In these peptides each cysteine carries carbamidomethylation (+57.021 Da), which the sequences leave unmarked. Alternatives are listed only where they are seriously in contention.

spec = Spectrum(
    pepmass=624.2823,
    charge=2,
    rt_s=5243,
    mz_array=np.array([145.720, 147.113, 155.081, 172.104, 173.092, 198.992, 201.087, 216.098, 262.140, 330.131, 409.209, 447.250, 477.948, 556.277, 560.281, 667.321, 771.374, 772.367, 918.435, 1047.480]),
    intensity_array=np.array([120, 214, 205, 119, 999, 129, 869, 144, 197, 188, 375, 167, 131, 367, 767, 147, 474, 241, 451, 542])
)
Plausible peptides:
1. AEEFSQFFDK | 99%
Modified residues: none; Calculated mass: 1246.5506 Da; Cleavages seen: 7 of 9; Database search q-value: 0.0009; Order not shown by the fragments: A1-E2, S5-Q6
Matched peaks:
a2 173.092
b2 201.087
y8 1047.480
y6 771.374
y7 918.435
y3 409.209
y4 556.277
y1 147.113
y2 262.140
b3 330.131
internal SQ 216.098

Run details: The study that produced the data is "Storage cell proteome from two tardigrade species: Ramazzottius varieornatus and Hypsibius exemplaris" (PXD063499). Species in the dataset: Ramazzottius varieornatus and Hypsibius exemplaris. Experimental condition: material: storage cells; treatment: starved 48 h. Digested with trypsin. The instrument was Orbitrap Exploris 480, and the fragmentation method was HCD.